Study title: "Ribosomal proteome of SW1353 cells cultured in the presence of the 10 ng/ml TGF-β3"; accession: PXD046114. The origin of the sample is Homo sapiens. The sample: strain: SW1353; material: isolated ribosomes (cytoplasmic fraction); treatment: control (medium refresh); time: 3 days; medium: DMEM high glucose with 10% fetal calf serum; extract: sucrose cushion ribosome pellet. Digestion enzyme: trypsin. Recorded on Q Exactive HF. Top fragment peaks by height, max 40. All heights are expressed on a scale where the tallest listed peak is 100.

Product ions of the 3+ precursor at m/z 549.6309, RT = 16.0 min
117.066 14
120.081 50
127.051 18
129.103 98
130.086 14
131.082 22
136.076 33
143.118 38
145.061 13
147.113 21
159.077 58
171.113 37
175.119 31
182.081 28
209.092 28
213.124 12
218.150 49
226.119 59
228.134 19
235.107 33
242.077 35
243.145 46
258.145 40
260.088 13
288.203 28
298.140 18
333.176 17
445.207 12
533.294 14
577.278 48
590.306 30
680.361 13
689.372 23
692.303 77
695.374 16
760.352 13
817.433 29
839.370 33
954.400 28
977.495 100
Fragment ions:
mz,ion
120.081,immonium F
129.103,y1-H2O
130.086,y1-NH3
131.082,a2
147.113,y1
159.077,b2
218.150,y2
228.134,int. GVA
258.145,b3
298.140,int. PAE
333.176,y3
445.207,int. PAEF
533.294,y5
680.361,y6
695.374,y13^2
977.495,y9
Call: TGVAVNKPAEFTVDAK
Match probability: 0.99
Modifications: none
Chemical formula: C73H119N19O24
Bond coverage: 8 of 15
Precursor neutral mass: 1645.871 Da
Stretches of unproven order: T1-G2, A4-K7, P8-E10, T12-V13